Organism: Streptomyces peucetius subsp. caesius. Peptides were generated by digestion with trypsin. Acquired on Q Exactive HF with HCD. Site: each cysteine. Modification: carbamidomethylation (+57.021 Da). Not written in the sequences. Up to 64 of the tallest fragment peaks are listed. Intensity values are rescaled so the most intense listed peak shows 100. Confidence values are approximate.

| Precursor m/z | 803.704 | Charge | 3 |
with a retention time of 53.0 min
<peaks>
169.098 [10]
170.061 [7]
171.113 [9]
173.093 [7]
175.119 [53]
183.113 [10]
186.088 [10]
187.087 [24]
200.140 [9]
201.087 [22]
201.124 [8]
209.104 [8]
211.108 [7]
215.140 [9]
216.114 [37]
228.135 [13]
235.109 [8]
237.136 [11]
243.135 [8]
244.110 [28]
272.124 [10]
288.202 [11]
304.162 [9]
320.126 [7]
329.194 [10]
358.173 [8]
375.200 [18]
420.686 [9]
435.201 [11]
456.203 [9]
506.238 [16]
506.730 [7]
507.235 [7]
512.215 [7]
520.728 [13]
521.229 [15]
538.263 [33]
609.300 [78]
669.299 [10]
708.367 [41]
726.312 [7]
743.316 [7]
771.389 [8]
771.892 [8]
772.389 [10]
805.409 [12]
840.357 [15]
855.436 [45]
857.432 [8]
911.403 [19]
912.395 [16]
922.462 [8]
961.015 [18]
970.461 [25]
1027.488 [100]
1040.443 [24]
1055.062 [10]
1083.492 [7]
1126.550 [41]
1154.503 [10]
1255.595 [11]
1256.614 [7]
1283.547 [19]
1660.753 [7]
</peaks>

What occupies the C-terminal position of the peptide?
R, that is, arginine.

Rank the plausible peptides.
GWPAEHAYGNAEVGDFVAYAER (high, 98%)

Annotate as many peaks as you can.
internal PA (169.10), internal VA (171.11), internal AE-CO (173.09), y1 (175.12), internal NA (186.09), internal AE (201.09), internal HA (209.10), a2 (216.11), internal AY (235.11), b2 (244.11), internal VGD (272.12), y2 (304.16), internal GDF (320.13), y3-NH3 (358.17), y3 (375.20), internal PAEH (435.20), internal PAEHA (506.24), y4-NH3 (521.23), y4 (538.26), y5 (609.30), internal PAEHAY (669.30), y6 (708.37), y7 (855.44), b8 (912.40), y8 (970.46), y9 (1027.49), y20²⁺ (1083.49), y10 (1126.55), b11 (1154.50), y11 (1255.60), b12 (1283.55), y15 (1660.75)

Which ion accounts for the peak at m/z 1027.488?
What appears at m/z 1027.488 is y9, namely the last 9 residues (GDFVAYAER), charge 1+.